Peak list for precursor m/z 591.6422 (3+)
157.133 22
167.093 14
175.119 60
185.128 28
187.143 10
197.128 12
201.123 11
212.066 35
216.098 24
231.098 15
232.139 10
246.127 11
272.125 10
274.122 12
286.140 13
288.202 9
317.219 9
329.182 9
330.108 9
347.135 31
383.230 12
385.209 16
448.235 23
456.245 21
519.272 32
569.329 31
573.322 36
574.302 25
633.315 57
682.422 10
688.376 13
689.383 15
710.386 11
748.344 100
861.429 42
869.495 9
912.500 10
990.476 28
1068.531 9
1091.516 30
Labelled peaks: a(2) = 157.133, y(1) = 175.119, b(2) = 185.128, int(TE) = 231.098, int(C(+57.02)I-CO) = 246.127, int(GDV) = 272.125, int(C(+57.02)I) = 274.122, int(IGD) = 286.140, y(2) = 288.202, int(IGDV) = 385.209, y(3) = 448.235, y(4) = 519.272, b(6) = 569.329, y(5) = 633.315, b(7) = 682.422, y(6) = 748.344, y(7) = 861.429, b(9) = 912.500, y(8) = 990.476, y(9) = 1091.516
Peptide call: LAIGDVITEIDNAC(+57.02)IR
How sure: 90%
Lower-ranked matches: none
Formula: C75H129N21O26S
Explained intensity: 63%
Backbone bonds with an ion: 11 of 15
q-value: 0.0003
Precursor neutral mass: 1771.905 Da
Order not fixed by the main ion series: L1-A2, I3-V6

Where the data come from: Sample organism: Arabidopsis thaliana. The proteins had been digested by trypsin.